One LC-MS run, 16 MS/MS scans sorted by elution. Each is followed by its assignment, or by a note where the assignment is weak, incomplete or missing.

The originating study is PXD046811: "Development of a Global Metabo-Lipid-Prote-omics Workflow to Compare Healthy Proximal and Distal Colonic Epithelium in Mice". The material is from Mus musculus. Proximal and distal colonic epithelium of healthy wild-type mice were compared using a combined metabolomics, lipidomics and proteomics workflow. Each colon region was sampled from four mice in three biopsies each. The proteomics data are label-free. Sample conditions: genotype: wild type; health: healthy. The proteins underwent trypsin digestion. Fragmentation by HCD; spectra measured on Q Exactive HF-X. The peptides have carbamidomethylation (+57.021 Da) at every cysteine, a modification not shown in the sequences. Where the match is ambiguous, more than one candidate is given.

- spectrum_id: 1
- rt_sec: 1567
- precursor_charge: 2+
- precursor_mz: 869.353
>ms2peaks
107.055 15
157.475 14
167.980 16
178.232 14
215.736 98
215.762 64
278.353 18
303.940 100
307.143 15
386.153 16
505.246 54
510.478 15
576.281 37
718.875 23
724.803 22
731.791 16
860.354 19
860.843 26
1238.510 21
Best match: CPQNSQCSAEAPTCK
Reliability: 90%
Runners-up: none
Formula: C66H108N22O27S3 | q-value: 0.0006 | Protein: Stabilin-1 (Stab1, Q8R4Y4) | Taxon: Mus musculus
Annotated peaks:
y4	505.246
y5	576.281
prec-NH3^2	860.843
y11	1238.510
prec-H2O^2	860.354
b3	386.153
y2	307.143

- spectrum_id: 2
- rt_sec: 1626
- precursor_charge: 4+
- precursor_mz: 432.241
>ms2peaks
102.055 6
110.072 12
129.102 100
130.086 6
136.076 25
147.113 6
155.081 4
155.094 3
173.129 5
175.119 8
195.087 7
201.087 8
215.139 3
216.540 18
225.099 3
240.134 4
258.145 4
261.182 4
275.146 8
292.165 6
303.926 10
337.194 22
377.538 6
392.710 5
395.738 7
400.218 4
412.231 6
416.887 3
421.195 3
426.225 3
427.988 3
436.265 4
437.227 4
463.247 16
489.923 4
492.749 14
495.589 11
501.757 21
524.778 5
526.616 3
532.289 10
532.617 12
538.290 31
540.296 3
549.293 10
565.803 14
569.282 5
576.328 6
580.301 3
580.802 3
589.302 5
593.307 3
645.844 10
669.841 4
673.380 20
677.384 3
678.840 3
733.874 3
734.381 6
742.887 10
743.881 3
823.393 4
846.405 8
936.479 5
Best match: IKGHLEEEIKHHQK
Reliability: 99%
Runners-up: none
Formula: C76H124N24O22 | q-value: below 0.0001 | Protein: Thyroid hormone receptor interactor 11 (Trip11, B2RY51) | Taxon: Mus musculus
Annotated peaks:
y1-H2O	129.102
y13^3	538.290
imm H	110.072
y12^3	495.589
y12^2	742.887
y4	549.293
y10^2	645.844
y4^2	275.146
y6^2	395.738
y1	147.113
imm E	102.055
y1-NH3	130.086
y3	412.231
y9^2	589.302
b8	936.479
y8^2	524.778
b4	436.265
y2-NH3	258.145
y12-H2O^2	733.874
y9-H2O^2 iso1	580.802
y5	677.384
prec-NH3^4	427.988
y9-H2O^2	580.301

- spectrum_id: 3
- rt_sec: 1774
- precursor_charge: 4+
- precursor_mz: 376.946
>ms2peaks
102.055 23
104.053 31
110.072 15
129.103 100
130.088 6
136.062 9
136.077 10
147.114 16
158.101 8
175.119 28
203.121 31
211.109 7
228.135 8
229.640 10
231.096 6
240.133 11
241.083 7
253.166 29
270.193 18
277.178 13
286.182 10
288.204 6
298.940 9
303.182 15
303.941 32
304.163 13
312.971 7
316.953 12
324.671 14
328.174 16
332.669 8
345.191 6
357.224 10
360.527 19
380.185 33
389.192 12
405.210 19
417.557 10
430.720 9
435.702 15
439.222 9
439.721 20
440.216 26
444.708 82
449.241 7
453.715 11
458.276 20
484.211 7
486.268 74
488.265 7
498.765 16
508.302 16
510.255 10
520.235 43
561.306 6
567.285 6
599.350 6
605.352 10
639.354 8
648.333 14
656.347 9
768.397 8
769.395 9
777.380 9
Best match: LRSELEEKDTER
Reliability: 99%
Runners-up: none
Formula: C61H105N19O25 | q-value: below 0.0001 | Protein: Cytospin-A (Specc1l, Q2KN98) | Taxon: Mus musculus
Annotated peaks:
y7-H2O^2	444.708
b4	486.268
y4	520.235
y6-H2O^2	380.185
b2-NH3	253.166
y1	175.119
imm E	102.055
a4	458.276
y3	405.210
b2	270.193
y5	648.333
y5^2	324.671
y2	304.163
y6^2	389.192
y7^2	453.715
b3	357.224
y8^2	510.255
y6	777.380
b5	599.350

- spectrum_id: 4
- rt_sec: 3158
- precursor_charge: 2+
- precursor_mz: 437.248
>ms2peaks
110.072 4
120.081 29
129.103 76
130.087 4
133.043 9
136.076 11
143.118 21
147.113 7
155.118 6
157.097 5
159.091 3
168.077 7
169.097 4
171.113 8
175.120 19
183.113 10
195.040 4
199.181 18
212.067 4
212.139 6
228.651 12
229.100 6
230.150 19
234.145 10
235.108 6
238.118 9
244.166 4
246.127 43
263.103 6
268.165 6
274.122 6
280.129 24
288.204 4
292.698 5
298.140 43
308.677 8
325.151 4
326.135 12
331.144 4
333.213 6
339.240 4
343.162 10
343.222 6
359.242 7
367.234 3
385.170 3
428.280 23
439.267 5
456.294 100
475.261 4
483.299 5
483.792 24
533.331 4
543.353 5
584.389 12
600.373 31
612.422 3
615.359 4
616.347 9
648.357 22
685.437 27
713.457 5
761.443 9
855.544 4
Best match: CLGPLVSK
Reliability: 99%
Runners-up: none
Formula: C38H68N10O11S | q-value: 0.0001 | Protein: Cullin-associated NEDD8-dissociated protein 1 (Cand1, Q6ZQ38) | Taxon: Mus musculus
Annotated peaks:
y1-H2O	129.103
a2	246.127
y6	600.373
y2	234.145
a1	133.043
y1	147.113
y3	333.213
b2	274.122
y7	713.457
y5	543.353
y1-NH3	130.087
b3	331.144

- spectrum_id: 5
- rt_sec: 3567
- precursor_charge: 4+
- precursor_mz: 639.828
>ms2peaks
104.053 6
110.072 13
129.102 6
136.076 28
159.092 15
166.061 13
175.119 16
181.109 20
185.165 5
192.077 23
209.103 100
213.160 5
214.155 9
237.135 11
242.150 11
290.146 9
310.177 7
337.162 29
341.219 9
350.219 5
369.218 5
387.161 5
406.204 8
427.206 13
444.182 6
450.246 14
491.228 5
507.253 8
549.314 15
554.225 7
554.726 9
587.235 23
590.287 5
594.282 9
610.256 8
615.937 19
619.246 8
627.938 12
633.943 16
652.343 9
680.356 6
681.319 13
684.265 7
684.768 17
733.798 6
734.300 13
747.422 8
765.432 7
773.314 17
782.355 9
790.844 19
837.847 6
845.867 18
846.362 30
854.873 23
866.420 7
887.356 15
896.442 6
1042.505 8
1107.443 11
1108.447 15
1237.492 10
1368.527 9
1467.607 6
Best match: TVHINSIPAPEKADTSLTSSTSSGR
Reliability: 90%
Runners-up: none
Formula: C106H178N32O41 | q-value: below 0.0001 | Protein: Synaptopodin-2 (Synpo2, Q91YE8) | Taxon: Mus musculus
Annotated peaks:
y1	175.119
imm H	110.072
y7	681.319
y6	594.282
b6	652.343
y8	782.355
y4	406.204
y5	507.253
b7-H2O	747.422
b7	765.432
y18^2	896.442
Probable co-eluting peptide: AHQLVMEGYNWCHDR (3+, m/z 639.28): b2 209.103, y2 290.146, b3 337.162, y3 427.206, b4 450.246, b5 549.314, y4 587.235, b6 680.356, y5 773.314, b8 866.420, y6 887.356, y8 1107.443

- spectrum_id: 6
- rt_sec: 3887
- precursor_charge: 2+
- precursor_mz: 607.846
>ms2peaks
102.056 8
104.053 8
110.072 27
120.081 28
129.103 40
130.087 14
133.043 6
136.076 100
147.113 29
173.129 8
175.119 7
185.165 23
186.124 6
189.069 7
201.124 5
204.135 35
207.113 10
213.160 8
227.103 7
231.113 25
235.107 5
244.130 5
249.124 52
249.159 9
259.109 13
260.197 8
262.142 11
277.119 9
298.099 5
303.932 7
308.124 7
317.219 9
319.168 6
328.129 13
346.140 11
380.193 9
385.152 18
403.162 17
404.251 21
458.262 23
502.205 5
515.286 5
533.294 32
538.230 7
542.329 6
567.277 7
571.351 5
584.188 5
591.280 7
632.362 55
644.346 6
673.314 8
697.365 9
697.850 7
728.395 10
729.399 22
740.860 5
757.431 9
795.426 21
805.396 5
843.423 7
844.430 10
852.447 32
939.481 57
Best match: MGVDKIIPVDK
Reliability: 99%
Runners-up: none
Formula: C54H95N13O16S | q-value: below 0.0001 | Protein: Microtubule-associated protein RP/EB family member 1 (Mapre1, Q61166) | Taxon: Mus musculus
Annotated peaks:
y1-H2O	129.103
y1	147.113
y4	458.262
b4-H2O	385.152
b4	403.162
y1-NH3	130.087
y2	262.142
b7	757.431
imm M	104.053
b2	189.069
y10^2	542.329
b6	644.346
y5	571.351
y2-H2O	244.130
Probable co-eluting peptide: EFSGYVESGLK (2+, m/z 608.30): y2 260.197, b2 277.119, y3 317.219, y4 404.251, y5 533.294, y6 632.362, y7 795.426, y8 852.447, y9 939.481

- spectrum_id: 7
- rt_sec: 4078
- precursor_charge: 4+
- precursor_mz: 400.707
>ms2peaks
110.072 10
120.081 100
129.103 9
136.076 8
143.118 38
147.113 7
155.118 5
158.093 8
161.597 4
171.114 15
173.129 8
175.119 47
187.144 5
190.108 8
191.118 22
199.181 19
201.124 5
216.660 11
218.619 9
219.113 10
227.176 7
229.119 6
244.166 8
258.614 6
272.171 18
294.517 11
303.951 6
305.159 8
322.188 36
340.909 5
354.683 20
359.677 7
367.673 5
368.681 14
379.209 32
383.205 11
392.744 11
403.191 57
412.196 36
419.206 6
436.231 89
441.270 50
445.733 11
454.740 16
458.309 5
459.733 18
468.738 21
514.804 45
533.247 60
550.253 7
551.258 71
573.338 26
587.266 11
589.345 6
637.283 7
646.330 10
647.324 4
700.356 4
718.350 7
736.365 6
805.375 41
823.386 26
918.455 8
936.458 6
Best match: AFGHHSVSLLDGGFR
Reliability: 99%
Runners-up: none
Formula: C72H106N22O20 | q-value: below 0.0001 | Protein: 3-mercaptopyruvate sulfurtransferase (Mpst, Q99J99) | Taxon: Mus musculus
Annotated peaks:
imm F	120.081
y4	436.231
y5	551.258
y5-H2O	533.247
b8-H2O^2	403.191
y1	175.119
b8-H2O	805.375
b8^2	412.196
y2	322.188
y3	379.209
b8	823.386
a2	191.118
b9^2	468.738
int. LL-CO	199.181
b9-H2O^2	459.733
b7^2	368.681
y6-H2O	646.330
b2	219.113
imm H	110.072
y4^2	218.619
y2-NH3	305.159
y1-NH3	158.093
y3^2	190.108
b9-H2O	918.455
int. SL-CO	173.129
b5	550.253
b6	637.283
int. LL	227.176
b7-H2O^2	359.677
int. LD	229.119
y4-NH3	419.206
int. SL	201.124
y2^2	161.597

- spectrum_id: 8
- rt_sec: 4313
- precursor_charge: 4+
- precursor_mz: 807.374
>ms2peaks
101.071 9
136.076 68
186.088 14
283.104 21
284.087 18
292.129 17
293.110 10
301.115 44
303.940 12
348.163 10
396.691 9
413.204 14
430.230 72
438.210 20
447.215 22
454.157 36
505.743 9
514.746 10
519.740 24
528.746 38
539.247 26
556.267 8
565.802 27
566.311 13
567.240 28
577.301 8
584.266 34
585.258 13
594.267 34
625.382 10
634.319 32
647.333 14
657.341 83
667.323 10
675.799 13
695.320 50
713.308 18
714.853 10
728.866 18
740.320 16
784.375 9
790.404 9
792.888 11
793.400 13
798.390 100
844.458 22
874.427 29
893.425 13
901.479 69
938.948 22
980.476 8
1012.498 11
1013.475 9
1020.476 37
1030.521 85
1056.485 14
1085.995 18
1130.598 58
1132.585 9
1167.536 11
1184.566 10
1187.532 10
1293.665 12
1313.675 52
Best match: GHRDTGAPTYMYEYQYYPSFSSPQRPK
Reliability: 90%
Runners-up: none
Formula: C146H204N38O44S | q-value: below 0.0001 | Protein: Carboxylesterase 1F (Ces1f, Q91WU0) | Taxon: Mus musculus
Annotated peaks:
imm Y	136.076
y10	1130.598
b7	695.320
b10^2	528.746
y16^2	1020.476
b11^2	594.267
y14^2	874.427
y10^2	565.802
b10-H2O^2	519.740
b9^2	447.215
y15^2	938.948
b9-H2O^2	438.210
y12^2	728.866
y17^2	1085.995
b13^2	740.320
b10	1056.485
y11^2	647.333
b9	893.425
b11-H2O^2	585.258
b12^2	675.799
y11	1293.665
y13^2	792.888
y18^2	1167.536
b7^2	348.163
y5	625.382
a7	667.323
b11	1187.532
y13-NH3^2	784.375
b8^2	396.691
imm Q	101.071

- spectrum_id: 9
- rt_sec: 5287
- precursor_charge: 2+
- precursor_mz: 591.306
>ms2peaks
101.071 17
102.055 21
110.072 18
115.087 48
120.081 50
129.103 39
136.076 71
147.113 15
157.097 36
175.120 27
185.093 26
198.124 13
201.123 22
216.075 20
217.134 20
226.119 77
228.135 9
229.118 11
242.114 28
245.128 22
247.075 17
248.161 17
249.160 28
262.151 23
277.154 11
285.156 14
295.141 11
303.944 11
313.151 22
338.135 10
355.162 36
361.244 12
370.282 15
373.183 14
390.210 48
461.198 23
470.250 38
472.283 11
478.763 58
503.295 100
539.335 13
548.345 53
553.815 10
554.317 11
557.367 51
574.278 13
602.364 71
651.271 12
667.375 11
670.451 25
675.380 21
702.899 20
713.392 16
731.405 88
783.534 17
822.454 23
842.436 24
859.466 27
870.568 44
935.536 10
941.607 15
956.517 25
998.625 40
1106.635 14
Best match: MDLFSQALTR
Reliability: 90%
Runners-up: none
Formula: C51H84N14O16S | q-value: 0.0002 | Protein: Nesprin-2 (Syne2, Q6ZWQ0) | Taxon: Mus musculus
Annotated peaks:
imm F	120.081
y1	175.120
y7	822.454
y6	675.380
b2	247.075
imm Q	101.071
y8	935.536
Probable co-eluting peptide: SPGASLLPVLTK (2+, m/z 591.86): y1 147.113, b2 185.093, b3 242.114, y2 248.161, b4 313.151, y3 361.244, y5 557.367, y6 670.451, y7 783.534, y8 870.568, y9 941.607, y10 998.625

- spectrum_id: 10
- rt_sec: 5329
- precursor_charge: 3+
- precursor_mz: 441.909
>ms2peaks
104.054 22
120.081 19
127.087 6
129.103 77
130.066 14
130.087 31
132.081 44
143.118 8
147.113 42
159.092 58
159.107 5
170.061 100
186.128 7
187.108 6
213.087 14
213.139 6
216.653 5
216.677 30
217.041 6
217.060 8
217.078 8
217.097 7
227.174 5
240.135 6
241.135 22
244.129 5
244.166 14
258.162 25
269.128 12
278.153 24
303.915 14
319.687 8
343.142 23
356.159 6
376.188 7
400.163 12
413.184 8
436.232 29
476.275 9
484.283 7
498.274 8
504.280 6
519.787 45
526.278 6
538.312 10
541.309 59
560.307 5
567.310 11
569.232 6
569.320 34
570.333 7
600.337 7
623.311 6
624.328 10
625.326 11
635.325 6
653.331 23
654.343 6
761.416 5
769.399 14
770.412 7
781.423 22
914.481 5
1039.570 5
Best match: WVSGIKDFLMK
Reliability: 99%
Runners-up: none
Formula: C63H98N14O15S | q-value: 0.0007 | Protein: Utrophin (Utrn, E9Q6R7) | Taxon: Mus musculus
Annotated peaks:
y1-H2O	129.103
imm W	159.092
y9^2	519.787
y1	147.113
y10^2	569.320
y1-NH3	130.087
prec-NH3^3	436.232
a2	258.162
y2	278.153
y5	653.331
y6	781.423
imm M	104.054
imm F	120.081
b7-NH3	769.399
y4	538.312
y8^2	476.275
int. DFL	376.188
int. IKDF	504.280
y5-H2O	635.325
y10-H2O^2	560.307
int. VSG	244.129

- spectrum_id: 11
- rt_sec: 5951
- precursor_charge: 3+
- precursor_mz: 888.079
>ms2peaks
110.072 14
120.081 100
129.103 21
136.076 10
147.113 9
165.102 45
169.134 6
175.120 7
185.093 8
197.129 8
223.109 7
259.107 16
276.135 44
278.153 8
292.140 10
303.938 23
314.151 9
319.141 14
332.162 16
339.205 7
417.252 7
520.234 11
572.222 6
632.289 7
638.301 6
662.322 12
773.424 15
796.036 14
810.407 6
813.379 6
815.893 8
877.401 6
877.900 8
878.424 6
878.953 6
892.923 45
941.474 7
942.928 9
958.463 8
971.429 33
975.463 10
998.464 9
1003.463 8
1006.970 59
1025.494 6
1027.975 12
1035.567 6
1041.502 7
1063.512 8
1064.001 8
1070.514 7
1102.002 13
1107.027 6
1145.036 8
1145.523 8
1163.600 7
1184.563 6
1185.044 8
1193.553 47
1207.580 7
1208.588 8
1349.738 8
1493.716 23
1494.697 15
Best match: GFNMSIPMPGHPVNFSDVTMEQAR
Reliability: 90%
Runners-up: none
Formula: C115H176N32O35S3 | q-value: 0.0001 | Protein: Ubiquitin-like modifier-activating enzyme ATG7 (Atg7, Q9D906) | Taxon: Mus musculus
Annotated peaks:
imm F	120.081
y18^2	1006.970
y16^2	892.923
y13	1493.716
int. MSI	332.162
imm H	110.072
b3	319.141
int. PMPGH	520.234
int. PGH	292.140
int. MSI-H2O	314.151
y18-NH3^2	998.464
y19^2	1063.512
y14^2	815.893
b6-H2O	632.289
y1	175.120
y20^2	1107.027

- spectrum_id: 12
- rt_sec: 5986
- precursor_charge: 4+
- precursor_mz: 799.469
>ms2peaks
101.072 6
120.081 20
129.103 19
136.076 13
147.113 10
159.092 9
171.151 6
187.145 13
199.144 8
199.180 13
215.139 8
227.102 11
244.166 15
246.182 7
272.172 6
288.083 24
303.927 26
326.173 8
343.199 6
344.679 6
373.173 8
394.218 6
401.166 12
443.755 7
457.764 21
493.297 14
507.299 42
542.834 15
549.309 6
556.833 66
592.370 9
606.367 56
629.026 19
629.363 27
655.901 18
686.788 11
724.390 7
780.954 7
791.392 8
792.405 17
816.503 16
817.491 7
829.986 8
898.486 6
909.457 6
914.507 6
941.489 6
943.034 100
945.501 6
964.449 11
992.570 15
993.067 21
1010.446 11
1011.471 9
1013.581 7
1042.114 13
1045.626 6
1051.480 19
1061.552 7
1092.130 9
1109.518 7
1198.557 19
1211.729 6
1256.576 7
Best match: LLHKGHEVVVVVPEVSWQLTKPLNFVVK
Reliability: 90%
Runners-up: none
Formula: C152H244N38O37 | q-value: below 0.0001 | Protein: UDP-glucuronosyltransferase 1A7 (Ugt1a7, Q6ZQM8) | Taxon: Mus musculus
Annotated peaks:
y16^2	943.034
b10^2	556.833
y5	606.367
b9^2	507.299
y16^3 iso1	629.363
y17^2 iso1	993.067
b8^2	457.764
imm F	120.081
y1-H2O	129.103
y16^3	629.026
b12^2	655.901
y7	816.503
y17^2	992.570
int. LT-CO	187.145
y18^2	1042.114
a2	199.180
int. PE	227.102
y1	147.113
imm W	159.092
int. VV	199.144
int. LT	215.139
y14^2	829.986
int. VPE	326.173
y2	246.182
b9	1013.581
int. VV-CO	171.151
b11	1211.729
imm Q	101.072
int. QLT	343.199

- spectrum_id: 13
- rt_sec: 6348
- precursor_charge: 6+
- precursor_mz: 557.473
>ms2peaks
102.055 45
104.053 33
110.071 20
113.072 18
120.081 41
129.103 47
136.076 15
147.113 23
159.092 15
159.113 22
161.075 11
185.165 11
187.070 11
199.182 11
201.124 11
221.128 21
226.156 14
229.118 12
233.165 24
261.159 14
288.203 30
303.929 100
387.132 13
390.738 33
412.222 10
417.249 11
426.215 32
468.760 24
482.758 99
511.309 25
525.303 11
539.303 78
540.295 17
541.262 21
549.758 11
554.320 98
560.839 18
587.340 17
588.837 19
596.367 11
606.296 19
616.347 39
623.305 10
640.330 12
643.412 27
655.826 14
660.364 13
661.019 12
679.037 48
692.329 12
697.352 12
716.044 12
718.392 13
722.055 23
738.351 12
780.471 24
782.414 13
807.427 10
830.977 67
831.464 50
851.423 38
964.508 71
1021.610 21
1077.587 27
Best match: KLHDEDLLLVEGMSVPKDEAVGALHLIQAAK
Reliability: 99%
Runners-up: none
Formula: C148H247N39O46S | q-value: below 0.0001 | Protein: Bifunctional UDP-N-acetylglucosamine 2-epimerase/N-acetylmannosamine kinase (Gne, Q91WG8) | Taxon: Mus musculus
Annotated peaks:
b8^2	482.758
y16^3	554.320
b9^2	539.303
b8	964.508
y16^2	830.977
y20^3	679.037
y1-H2O	129.103
imm E	102.055
y18^3	616.347
b7	851.423
imm M	104.053
y7^2	390.738
b7^2	426.215
y6	643.412
b9	1077.587
y10^2	511.309
y7	780.471
y21^3	722.055
y1	147.113
int. PKDEA	541.262
y10	1021.610
imm H	110.071
b10^2	588.837
b5-NH3	606.296
y11^2	560.839
y17^3	587.340
int. PK	226.156
y14^2	718.392
int. DL	229.118
int. PKDEAV	640.330
b6	738.351
y2-NH3	201.124
y4	417.249
int. EG	187.070
y12^2	596.367
b5	623.305

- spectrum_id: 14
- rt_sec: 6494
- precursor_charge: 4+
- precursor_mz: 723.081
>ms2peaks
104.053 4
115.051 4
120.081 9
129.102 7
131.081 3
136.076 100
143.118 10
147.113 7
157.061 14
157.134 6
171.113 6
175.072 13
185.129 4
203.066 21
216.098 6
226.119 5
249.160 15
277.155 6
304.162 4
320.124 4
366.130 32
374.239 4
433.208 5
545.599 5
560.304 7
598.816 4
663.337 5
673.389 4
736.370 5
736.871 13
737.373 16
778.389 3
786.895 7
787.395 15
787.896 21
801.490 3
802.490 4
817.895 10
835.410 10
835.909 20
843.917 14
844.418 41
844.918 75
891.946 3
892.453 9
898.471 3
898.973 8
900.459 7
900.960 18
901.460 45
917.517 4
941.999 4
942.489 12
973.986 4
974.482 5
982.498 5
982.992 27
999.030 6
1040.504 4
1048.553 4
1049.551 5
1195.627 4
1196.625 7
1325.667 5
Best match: DQAHFYFSQMPQIFDKLQDMDER
Reliability: 60%
Runners-up: none
Annotated peaks:
imm Y	136.076
y13^2	817.895
imm F	120.081
a2	216.098
y13^3	545.599
y2	304.162
imm M	104.053
b17-NH3^2	1040.504

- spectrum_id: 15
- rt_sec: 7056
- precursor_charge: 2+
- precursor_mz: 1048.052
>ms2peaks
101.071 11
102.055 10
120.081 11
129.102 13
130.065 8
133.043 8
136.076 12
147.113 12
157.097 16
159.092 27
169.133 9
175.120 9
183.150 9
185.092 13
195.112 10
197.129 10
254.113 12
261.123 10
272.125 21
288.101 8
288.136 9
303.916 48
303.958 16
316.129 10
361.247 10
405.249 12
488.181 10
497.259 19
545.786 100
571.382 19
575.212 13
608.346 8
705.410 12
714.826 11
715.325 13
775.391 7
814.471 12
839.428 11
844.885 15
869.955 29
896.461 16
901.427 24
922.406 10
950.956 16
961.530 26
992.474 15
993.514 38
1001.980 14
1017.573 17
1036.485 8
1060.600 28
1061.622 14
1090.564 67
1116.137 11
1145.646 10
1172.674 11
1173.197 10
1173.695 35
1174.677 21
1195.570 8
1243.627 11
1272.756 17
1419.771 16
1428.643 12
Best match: SPSMGDTFVIVFENPITIK
Reliability: 90%
Runners-up: none
Formula: C96H151N21O29S | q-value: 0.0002 | Protein: Alpha-1,3-mannosyl-glycoprotein 4-beta-N-acetylglucosaminyltransferase C (Mgat4c, Q9D306) | Taxon: Mus musculus
Annotated peaks:
y10	1173.695
y9	1060.600
y8	961.530
b3	272.125
y5	571.382
y11	1272.756
a2	157.097
y1-H2O	129.102
b2	185.092
b6	575.212
y1	147.113
b3-H2O	254.113
y7	814.471
imm F	120.081
b9	922.406
int. PSMGD	488.181
y3	361.247
imm E	102.055

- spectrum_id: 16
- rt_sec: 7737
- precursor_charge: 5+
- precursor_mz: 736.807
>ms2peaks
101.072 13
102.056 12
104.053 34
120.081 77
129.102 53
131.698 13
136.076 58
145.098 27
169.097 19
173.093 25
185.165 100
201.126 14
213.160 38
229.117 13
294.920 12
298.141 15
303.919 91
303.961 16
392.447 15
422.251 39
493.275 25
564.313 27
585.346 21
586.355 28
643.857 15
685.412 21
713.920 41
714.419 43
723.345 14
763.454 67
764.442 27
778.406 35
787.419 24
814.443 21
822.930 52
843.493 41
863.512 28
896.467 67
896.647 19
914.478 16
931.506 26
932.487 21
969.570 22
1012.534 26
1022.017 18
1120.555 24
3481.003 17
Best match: LKASLDRPFTDLESAFYSIVGLSSLGVQVPDVKK
Reliability: 90%
Runners-up: none
Formula: C168H271N41O51 | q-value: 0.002 | Protein: Dolichyl-diphosphooligosaccharide--protein glycosyltransferase subunit 2 (Rpn2, Q9DBG6) | Taxon: Mus musculus
Annotated peaks:
imm F	120.081
y15^2	763.454
b16^2	896.467
imm Y	136.076
y1-H2O	129.102
b15^2	822.930
y14^2 iso1	714.419
y14^2	713.920
b14-H2O^2	778.406
y17^2	863.512
y5	586.355
b14^2	787.419
y9	969.570
y11^2	585.346
y6	685.412
imm Q	101.072
imm E	102.056